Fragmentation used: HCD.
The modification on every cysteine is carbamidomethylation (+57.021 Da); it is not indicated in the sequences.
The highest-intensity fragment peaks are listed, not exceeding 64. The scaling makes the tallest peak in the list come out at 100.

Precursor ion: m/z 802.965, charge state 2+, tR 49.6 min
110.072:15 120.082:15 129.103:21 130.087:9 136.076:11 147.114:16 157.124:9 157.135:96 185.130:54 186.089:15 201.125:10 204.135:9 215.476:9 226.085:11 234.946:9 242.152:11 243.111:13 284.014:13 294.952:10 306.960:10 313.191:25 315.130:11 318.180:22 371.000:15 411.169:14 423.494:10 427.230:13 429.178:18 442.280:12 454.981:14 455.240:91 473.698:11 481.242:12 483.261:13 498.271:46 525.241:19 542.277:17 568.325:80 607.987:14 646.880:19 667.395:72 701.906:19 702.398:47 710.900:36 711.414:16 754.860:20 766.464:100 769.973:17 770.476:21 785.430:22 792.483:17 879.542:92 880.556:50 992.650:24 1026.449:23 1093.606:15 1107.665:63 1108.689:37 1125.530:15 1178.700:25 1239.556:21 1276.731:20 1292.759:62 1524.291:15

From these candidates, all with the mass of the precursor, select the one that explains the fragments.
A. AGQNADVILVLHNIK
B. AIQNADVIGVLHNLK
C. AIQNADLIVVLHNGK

(C)
How many b and y ions match? 1 for A, 9 for B and 16 for C.

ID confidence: very strong
Ions assigned:
mz,ion
147.114,y(1)+
204.135,y(2)+
318.180,y(3)+
455.240,y(4)+
568.325,y(5)+
667.395,y(6)+
766.464,y(7)+
879.542,y(8)+
1107.665,y(10)+
1178.700,y(11)+
646.880,y(12)++
710.900,y(13)++
185.130,b(2)+
313.191,b(3)+
427.230,b(4)+
498.271,b(5)+
129.103,y(1)-H2O+
130.087,y(1)-NH3+
701.906,y(13)-H2O++
702.398,y(13)-NH3++
481.242,b(5)-NH3+
157.135,a(2)+
186.089,internal NA
242.152,internal IQ
243.111,internal QN
429.178,internal QNAD
110.072,immonium H